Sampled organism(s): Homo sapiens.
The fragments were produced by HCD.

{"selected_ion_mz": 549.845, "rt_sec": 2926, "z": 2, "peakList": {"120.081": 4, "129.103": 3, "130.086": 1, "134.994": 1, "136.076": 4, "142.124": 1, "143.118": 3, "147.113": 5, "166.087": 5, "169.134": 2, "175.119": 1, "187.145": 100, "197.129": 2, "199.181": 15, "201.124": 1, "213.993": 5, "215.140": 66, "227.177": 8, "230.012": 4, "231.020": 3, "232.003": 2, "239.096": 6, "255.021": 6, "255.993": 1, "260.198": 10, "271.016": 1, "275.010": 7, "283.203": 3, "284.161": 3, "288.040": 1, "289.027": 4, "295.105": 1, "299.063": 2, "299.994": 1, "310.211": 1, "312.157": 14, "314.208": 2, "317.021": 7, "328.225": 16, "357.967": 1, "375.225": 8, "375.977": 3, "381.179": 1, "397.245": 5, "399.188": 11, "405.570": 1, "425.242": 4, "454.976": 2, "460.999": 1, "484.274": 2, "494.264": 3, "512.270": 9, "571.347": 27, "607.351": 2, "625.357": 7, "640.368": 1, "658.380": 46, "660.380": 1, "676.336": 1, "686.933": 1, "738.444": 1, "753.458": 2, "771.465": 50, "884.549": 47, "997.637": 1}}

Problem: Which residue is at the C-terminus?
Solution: Lysine (K).

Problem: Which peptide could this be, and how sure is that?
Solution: TLILSPVDIK - near certain

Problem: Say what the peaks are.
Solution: y1-H2O 129.103, y1-NH3 130.086, y1 147.113, a2 187.145, b2-H2O 197.129, int(LI-CO) 199.181, int(LS) 201.124, b2 215.140, int(LI) 227.177, y2 260.198, int(SPV) 284.161, b3-H2O 310.211, int(PVD) 312.157, int(ILS) 314.208, b3 328.225, y3 375.225, int(LSPV) 397.245, int(SPVD) 399.188, int(PVDI) 425.242, y5 571.347, y6-H2O 640.368, y6 658.380, y7-H2O 753.458, y7 771.465, y8 884.549, y9 997.637

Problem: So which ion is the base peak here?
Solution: The signal at m/z 187.145 is annotated a2: the first 2 residues (TL), charge 1+, minus CO.

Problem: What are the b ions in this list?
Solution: b2 and b3.

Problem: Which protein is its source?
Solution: 40S small subunit processome assembly factor 1 (FSAF1, Q8NDD1), residues 275 to 284.